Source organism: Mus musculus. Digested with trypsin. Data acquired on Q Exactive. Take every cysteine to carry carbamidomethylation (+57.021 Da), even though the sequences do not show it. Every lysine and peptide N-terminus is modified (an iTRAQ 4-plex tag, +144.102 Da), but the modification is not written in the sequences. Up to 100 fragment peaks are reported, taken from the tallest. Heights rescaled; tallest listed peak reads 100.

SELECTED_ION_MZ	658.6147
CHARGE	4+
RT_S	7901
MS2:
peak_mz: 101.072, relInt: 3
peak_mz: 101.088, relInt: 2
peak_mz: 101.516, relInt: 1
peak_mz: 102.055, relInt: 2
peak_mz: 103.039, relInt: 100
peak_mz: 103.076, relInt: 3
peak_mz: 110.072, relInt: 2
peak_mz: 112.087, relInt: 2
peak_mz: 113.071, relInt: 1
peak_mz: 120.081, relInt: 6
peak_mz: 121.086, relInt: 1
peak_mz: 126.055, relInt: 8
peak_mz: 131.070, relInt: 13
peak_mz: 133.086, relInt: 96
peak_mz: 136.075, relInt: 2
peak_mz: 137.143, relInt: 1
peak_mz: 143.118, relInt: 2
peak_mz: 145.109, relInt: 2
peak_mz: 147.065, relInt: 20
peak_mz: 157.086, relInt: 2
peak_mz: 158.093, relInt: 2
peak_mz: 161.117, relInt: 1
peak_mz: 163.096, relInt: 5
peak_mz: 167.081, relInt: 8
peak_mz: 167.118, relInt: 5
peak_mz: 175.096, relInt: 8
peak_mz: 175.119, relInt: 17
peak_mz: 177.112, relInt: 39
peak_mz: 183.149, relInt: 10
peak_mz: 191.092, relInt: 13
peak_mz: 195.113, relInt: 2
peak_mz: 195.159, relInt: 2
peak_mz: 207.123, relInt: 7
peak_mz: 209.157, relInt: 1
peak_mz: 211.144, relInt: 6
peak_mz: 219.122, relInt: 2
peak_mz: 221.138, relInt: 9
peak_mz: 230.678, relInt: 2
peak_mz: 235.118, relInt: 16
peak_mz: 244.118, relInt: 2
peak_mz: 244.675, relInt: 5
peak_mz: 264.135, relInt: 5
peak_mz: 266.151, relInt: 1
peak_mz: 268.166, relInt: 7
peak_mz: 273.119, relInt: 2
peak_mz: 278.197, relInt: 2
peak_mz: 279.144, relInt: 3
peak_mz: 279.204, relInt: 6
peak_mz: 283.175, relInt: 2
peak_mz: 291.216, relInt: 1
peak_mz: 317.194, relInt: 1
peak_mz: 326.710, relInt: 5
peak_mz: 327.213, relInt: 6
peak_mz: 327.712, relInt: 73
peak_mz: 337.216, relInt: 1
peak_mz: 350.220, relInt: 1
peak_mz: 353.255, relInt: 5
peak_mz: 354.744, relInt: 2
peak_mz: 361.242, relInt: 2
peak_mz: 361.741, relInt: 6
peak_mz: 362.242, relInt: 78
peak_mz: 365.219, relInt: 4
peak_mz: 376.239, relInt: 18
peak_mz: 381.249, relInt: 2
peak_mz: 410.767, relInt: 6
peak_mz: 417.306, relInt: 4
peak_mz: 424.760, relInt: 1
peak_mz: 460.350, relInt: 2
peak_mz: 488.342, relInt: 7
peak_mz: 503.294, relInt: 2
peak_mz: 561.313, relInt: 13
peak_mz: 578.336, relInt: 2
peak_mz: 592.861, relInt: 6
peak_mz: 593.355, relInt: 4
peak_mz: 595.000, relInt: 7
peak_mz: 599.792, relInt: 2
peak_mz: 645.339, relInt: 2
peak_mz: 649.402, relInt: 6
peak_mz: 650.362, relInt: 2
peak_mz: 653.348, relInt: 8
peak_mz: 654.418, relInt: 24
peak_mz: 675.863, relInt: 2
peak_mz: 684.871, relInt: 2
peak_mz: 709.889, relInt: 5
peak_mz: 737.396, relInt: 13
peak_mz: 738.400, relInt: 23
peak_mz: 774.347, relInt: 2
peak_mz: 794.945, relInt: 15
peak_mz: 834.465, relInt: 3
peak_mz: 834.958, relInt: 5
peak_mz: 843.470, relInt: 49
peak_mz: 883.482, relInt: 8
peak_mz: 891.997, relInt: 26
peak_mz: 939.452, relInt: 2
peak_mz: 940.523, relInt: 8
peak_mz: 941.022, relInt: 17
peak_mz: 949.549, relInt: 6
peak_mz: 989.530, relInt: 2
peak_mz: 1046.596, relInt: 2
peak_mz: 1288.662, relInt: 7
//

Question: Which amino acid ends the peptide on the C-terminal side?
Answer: Arginine, i.e. R.

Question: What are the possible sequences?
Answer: KAPS[+79.9663]PPPLGLPLRSDSFSVAAR
Certainty: very high
Other possibilities: none found

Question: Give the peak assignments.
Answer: 112.087 = Imm-R-NH3; 120.081 = Imm-F; 121.086 = Imm-F iso1; 145.109 = intact tag; 158.093 = y(1)-NH3; 175.119 = y(1); 209.157 = b(1)++; 244.675 = b(2)++; 268.166 = internal-PLG; 317.194 = y(3); 327.712 = b(4)-H3PO4++; 365.219 = internal-PPLG; 376.239 = b(5)-H3PO4++; 381.249 = internal-PLGL; 417.306 = b(1); 424.760 = b(6)-H3PO4++; 460.350 = a(2); 488.342 = b(2); 503.294 = y(5); 595.000 = y(17)+++; 650.362 = y(6); 653.348 = y(12)++; 654.418 = b(4)-H3PO4; 709.889 = y(13)++; 737.396 = y(7); 738.400 = y(14)++; 794.945 = y(15)++; 834.465 = y(16)-H2O++; 834.958 = y(16)-NH3++; 843.470 = y(16)++; 883.482 = y(17)-NH3++; 891.997 = y(17)++; 939.452 = y(9); 940.523 = y(18)++; 941.022 = y(18)++ iso1; 1288.662 = y(12)-NH3

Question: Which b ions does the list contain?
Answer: b1 and b2.

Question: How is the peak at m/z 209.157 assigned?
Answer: Peak m/z 209.157 -> b(1)++: the first residue (K), charge 2+.

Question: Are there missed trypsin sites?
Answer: 2 missed: after K1 and R13.